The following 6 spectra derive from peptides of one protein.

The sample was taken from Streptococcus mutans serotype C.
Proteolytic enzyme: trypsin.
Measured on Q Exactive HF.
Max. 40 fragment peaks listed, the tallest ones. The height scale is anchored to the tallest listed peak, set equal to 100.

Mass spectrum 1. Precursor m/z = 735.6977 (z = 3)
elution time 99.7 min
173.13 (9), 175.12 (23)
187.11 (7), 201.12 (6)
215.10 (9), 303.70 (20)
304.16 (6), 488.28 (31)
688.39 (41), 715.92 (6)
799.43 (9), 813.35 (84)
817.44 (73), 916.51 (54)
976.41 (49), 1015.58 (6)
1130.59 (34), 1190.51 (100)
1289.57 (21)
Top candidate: RYYGGTDYVDVVESLAIER, almost certain
Interpreted peaks: 173.13 (internal SL-CO) | 175.12 (y1) | 187.11 (internal VD-CO) | 201.12 (internal SL) | 215.10 (internal VD) | 304.16 (y2) | 488.28 (y4) | 688.39 (y6) | 799.43 (y7-H2O) | 813.35 (b7) | 817.44 (y7) | 916.51 (y8) | 976.41 (b8) | 1015.58 (y9) | 1130.59 (y10) | 1190.51 (b10) | 1289.57 (b11)

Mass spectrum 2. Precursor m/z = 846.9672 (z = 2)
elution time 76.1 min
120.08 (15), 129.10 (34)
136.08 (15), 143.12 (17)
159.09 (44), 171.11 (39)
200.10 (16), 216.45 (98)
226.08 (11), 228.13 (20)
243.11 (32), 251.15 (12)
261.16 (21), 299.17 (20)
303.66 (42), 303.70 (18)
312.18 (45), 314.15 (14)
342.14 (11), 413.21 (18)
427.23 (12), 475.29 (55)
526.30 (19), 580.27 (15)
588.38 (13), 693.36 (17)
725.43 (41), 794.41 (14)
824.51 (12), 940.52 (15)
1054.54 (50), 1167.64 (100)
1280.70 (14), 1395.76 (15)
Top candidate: VAQNILDDVHITLNK, almost certain
Interpreted peaks: 129.10 (y1-H2O) | 143.12 (a2) | 171.11 (b2) | 200.10 (internal AQ) | 228.13 (internal NI) | 243.11 (internal QN) | 251.15 (internal HI) | 261.16 (y2) | 299.17 (b3) | 314.15 (internal AQN) | 413.21 (b4) | 427.23 (internal AQNI) | 475.29 (y4) | 526.30 (b5) | 588.38 (y5) | 725.43 (y6) | 824.51 (y7) | 1054.54 (y9) | 1167.64 (y10) | 1280.70 (y11)

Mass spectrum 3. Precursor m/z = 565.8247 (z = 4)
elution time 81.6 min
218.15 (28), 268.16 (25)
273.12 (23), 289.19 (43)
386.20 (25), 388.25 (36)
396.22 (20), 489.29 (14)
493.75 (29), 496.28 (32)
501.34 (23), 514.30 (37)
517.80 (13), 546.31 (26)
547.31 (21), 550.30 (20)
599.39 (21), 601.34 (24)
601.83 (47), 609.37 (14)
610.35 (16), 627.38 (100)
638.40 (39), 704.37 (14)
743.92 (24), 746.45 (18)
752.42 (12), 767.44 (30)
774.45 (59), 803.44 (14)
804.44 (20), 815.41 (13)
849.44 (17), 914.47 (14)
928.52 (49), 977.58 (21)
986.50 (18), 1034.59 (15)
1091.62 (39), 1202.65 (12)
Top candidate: KINSAIFPGLQGGPLEHIVAAK, almost certain
Interpreted peaks: 218.15 (y2) | 268.16 (internal PGL) | 273.12 (internal NSA) | 289.19 (y3) | 388.25 (y4) | 396.22 (internal PGLQ) | 489.29 (y9^2) | 496.28 (y15^3) | 501.34 (y5) | 514.30 (b5) | 517.80 (y10^2) | 546.31 (y11^2) | 599.39 (a6) | 601.34 (y12-H2O^2) | 601.83 (y12-NH3^2) | 609.37 (b6-H2O) | 627.38 (b6) | 638.40 (y6) | 743.92 (y15^2) | 746.45 (a7) | 767.44 (y7) | 774.45 (b7) | 803.44 (b16-NH3^2) | 928.52 (b9) | 977.58 (y9) | 1034.59 (y10) | 1091.62 (y11) | 1202.65 (y12-NH3)

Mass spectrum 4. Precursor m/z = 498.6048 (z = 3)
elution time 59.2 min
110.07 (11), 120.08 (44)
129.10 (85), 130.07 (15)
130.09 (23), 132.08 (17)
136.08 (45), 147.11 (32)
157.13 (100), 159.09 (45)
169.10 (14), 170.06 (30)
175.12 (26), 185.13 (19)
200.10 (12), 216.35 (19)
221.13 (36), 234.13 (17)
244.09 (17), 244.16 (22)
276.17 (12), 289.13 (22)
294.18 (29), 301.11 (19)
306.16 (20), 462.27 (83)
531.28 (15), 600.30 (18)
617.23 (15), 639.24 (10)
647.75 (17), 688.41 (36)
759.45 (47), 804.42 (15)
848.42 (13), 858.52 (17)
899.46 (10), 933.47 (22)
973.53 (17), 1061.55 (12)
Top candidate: AITFKENLDPAFK, almost certain
Interpreted peaks: 120.08 (imm F) | 129.10 (y1-H2O) | 130.09 (y1-NH3) | 147.11 (y1) | 157.13 (a2) | 185.13 (b2) | 276.17 (y2-H2O) | 294.18 (y2) | 462.27 (y4) | 531.28 (y9^2) | 804.42 (b7) | 933.47 (y8) | 1061.55 (y9)

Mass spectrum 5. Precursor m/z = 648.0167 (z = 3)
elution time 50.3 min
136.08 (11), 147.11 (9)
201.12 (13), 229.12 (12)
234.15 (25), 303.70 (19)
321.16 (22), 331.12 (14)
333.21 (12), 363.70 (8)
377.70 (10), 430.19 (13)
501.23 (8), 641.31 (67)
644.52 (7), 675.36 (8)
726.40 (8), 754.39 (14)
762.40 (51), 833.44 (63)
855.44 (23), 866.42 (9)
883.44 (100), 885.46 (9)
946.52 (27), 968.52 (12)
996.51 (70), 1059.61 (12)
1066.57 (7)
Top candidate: RQQNNIELIASENVVSK, almost certain
Interpreted peaks: 147.11 (y1) | 234.15 (y2) | 321.16 (b5^2) | 331.12 (internal SEN) | 333.21 (y3) | 377.70 (b6^2) | 430.19 (internal SENV) | 641.31 (b5) | 675.36 (y6) | 754.39 (b6) | 762.40 (y7) | 833.44 (y8) | 866.42 (b7-NH3) | 883.44 (b7) | 946.52 (y9) | 996.51 (b8) | 1059.61 (y10)

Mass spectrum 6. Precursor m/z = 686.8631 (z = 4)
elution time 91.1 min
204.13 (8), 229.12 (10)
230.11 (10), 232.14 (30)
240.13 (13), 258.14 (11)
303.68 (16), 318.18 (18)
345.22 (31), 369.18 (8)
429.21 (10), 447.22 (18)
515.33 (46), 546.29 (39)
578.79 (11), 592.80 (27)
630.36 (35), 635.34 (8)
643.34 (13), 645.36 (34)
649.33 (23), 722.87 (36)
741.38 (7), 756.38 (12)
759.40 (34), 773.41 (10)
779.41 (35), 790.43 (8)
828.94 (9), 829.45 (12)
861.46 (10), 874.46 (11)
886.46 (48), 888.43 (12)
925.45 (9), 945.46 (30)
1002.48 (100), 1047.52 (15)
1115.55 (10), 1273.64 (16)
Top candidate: FRVVSGASENHLFLVDVTQVVENGK, almost certain
Interpreted peaks: 204.13 (y2) | 229.12 (internal VE) | 230.11 (internal TQ) | 318.18 (y3) | 429.21 (y4-H2O) | 447.22 (y4) | 546.29 (y5) | 592.80 (b11^2) | 645.36 (y6) | 649.33 (b12^2) | 722.87 (b13^2) | 756.38 (y7-NH3) | 773.41 (y7) | 779.41 (b14^2) | 828.94 (b15^2) | 829.45 (b15^2 13C) | 874.46 (y8) | 886.46 (b16^2) | 1047.52 (b10)
Probable co-eluting peptide: GISVEAEVGTIGGEEDGIIGR, charge 3, m/z 686.68; its peaks: 232.14 (y2) | 258.14 (b3) | 345.22 (y3) | 515.33 (y5) | 630.36 (y6) | 759.40 (y7) | 888.43 (y8) | 945.46 (y9) | 1002.48 (y10) | 1273.64 (y13)

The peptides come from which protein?
Serine hydroxymethyltransferase (glyA, Q8DU67).

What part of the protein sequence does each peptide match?
RQQNNIELIASENVVSK (25-41), RYYGGTDYVDVVESLAIER (63-81), KINSAIFPGLQGGPLEHIVAAK (250-271), AITFKENLDPAFK (272-284), FRVVSGASENHLFLVDVTQVVENGK (307-331), VAQNILDDVHITLNK (332-346).

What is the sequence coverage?
111 of 420 residues (26%).